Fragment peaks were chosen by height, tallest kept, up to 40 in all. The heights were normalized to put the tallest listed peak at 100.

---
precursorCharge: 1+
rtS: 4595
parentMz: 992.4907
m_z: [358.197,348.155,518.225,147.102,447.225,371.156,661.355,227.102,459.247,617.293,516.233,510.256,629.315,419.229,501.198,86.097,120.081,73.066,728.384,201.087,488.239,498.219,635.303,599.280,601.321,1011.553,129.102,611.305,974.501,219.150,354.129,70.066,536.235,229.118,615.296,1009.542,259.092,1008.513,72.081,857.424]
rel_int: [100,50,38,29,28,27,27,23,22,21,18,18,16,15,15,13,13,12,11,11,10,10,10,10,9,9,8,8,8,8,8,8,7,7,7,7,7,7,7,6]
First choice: AEFVSTPEL
Confidence: 0.99
Not ruled out: nothing close
Mods: none
Elemental formula: C45H69N9O16
Matched intensity: 48%
Bond coverage: 5 of 8
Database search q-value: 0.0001
Protein match: Glyoxylate reductase/hydroxypyruvate reductase (GRHPR, Q9UBQ7)
Protein's organism: Homo sapiens
Order not fixed by the main ion series: A1-E2, P7-L9
Assigned peaks: 358.197 y3, 348.155 b3, 447.225 b4, 227.102 internal PE, 459.247 y4, 617.293 b6-H2O, 419.229 a4, 86.097 imm(L/I), 120.081 imm(F), 201.087 b2, 635.303 b6, 70.066 imm(P), 72.081 imm(V)

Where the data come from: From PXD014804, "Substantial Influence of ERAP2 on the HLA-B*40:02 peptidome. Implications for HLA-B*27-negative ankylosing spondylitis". The biological source of the sample is Homo sapiens. Conditions of this sample: strain: HMy2.C1R transfected with HLA-B*40:02; material: B lymphoblastoid cells; extract: HLA class I-bound peptides (W6/32 immunoaffinity, acid elution). The peptides were not produced by a protease digestion step. The instrument in this experiment was Q Exactive; ions were fragmented by HCD.